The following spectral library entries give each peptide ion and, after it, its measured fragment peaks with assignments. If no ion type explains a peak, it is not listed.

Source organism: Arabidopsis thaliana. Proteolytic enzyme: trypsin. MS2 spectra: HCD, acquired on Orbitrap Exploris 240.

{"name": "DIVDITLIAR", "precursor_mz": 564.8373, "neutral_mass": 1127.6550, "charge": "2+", "mz": [175.119, 201.124, 229.119, 246.158, 328.187, 359.241, 443.216, 472.326, 573.375, 686.458, 801.492, 900.556], "abundance": [16, 100, 36, 3, 5, 5, 5, 7, 23, 16, 39, 38], "ion": ["y1", "a2", "b2", "y2", "b3", "y3", "b4", "y4", "y5", "y6", "y7", "y8"]}
Estimated confidence: very strong, 99%

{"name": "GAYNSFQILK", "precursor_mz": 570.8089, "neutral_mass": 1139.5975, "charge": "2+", "mz": [120.081, 129.066, 129.103, 130.087, 136.076, 147.113, 260.198, 276.133, 278.117, 363.168, 373.281, 477.211, 648.407, 735.441, 832.465, 849.486, 1012.552], "abundance": [39, 6, 14, 7, 100, 15, 7, 6, 5, 2, 4, 3, 4, 10, 5, 14, 4], "ion": ["immonium F", "b2", "y1-H2O", "y1-NH3", "immonium Y", "y1", "y2", "internal-FQ", "internal-YN", "internal-SFQ", "y3", "internal-NSFQ", "y5", "y6", "y7-NH3", "y7", "y8"]}
Estimated confidence: very strong, 99%

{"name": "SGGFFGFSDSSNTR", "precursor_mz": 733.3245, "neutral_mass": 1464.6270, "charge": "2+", "mz": [120.081, 145.061, 175.119, 177.103, 202.083, 205.098, 235.109, 262.119, 267.150, 276.169, 295.147, 321.157, 331.142, 349.152, 352.169, 468.225, 477.240, 496.220, 525.247, 535.229, 553.241, 559.252, 564.276, 679.302, 766.336, 913.406, 953.400, 970.425, 1099.495, 1117.495], "abundance": [93, 7, 10, 17, 29, 6, 3, 3, 6, 4, 3, 38, 5, 18, 3, 10, 5, 4, 4, 5, 2, 3, 24, 14, 46, 27, 4, 100, 3, 52], "ion": ["immonium F", "b2", "y1", "internal-GF-CO", "b3", "internal-GF", "internal-FS", "internal-GGF", "internal-FF-CO", "y2", "internal-FF", "a4", "b4-H2O", "b4", "internal-GFF", "a5", "y4", "b5", "a6", "b6-H2O", "b6", "y10 2+", "y5", "y6", "y7", "y8", "y9-NH3", "y9", "y10-H2O", "y10"]}
Estimated confidence: very strong, 99%